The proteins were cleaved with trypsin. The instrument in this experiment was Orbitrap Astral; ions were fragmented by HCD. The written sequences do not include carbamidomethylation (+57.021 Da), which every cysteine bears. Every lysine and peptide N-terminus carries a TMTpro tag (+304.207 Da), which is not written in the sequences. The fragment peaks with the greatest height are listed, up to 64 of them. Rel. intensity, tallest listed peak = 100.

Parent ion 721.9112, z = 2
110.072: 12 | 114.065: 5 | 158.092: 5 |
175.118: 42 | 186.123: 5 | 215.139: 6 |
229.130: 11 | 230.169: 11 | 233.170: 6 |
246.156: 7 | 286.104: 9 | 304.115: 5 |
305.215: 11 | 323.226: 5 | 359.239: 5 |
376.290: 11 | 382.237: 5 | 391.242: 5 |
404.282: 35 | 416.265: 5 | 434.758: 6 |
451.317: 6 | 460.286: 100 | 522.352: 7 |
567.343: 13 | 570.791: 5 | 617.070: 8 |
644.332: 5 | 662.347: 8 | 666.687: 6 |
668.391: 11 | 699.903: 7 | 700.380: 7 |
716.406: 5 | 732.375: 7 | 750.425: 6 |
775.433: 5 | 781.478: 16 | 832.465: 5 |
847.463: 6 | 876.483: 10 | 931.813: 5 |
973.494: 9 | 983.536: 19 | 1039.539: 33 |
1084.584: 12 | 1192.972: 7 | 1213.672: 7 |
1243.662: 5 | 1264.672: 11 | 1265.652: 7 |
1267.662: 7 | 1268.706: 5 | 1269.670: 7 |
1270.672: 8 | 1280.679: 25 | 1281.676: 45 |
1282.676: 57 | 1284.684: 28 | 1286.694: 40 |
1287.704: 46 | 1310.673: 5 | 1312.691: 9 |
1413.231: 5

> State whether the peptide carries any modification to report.
No modification to report.

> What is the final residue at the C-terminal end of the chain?
Arginine [R].

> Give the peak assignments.
y1 at 175.118 | y2 at 246.156 | y3 at 359.239 | y4 at 460.286 | y6 at 662.347 | y7 at 775.433 | y8 at 876.483 | y9 at 1039.539 | b1 at 404.282 | b2 at 567.343 | b3 at 668.391 | b4 at 781.478 | b6 at 983.536 | b7 at 1084.584 | b9 at 1268.706 | y1-NH3 at 158.092 | y2-NH3 at 229.130 | y6-H2O at 644.332 | a1 at 376.290 | int(TI) at 215.139 | int(SDT-H2O) at 286.104 | int(SDT) at 304.115 | intact tag at 305.215

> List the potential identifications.
VYTISDTIAR, 0.99